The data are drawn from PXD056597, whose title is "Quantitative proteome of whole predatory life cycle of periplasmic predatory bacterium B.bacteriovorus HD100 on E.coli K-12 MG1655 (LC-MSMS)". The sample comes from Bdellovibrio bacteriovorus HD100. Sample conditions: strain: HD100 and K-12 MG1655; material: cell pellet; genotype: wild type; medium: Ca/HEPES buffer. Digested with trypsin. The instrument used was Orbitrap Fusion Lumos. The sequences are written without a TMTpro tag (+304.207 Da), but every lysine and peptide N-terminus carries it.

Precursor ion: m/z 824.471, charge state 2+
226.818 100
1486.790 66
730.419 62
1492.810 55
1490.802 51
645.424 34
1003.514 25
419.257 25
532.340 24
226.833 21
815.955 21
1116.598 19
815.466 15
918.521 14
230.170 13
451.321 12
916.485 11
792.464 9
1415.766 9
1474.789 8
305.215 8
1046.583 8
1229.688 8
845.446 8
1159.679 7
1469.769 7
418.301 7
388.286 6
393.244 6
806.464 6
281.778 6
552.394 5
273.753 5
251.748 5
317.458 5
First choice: NLLSADQLQSVR
Chance of being right: 0.99
PTMs: only the fixed ones; Calculated monoisotopic mass: 1646.9276 Da; Matched intensity: 40%; Bond coverage: 7 of 11; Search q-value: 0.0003; Neutral mass: 1646.927 Da; Residues whose order the peaks leave open: L8-R12
Peaks accounted for:
* 730.42 = y6
* 645.42 = b3
* 1003.51 = y9
* 419.26 = b1
* 532.34 = b2
* 815.96 = parent-NH3(2+)
* 1116.60 = y10
* 815.47 = parent-H2O(2+)
* 918.52 = b6
* 916.49 = y8
* 305.22 = whole tag
* 1046.58 = b7
* 1229.69 = y11
* 845.45 = y7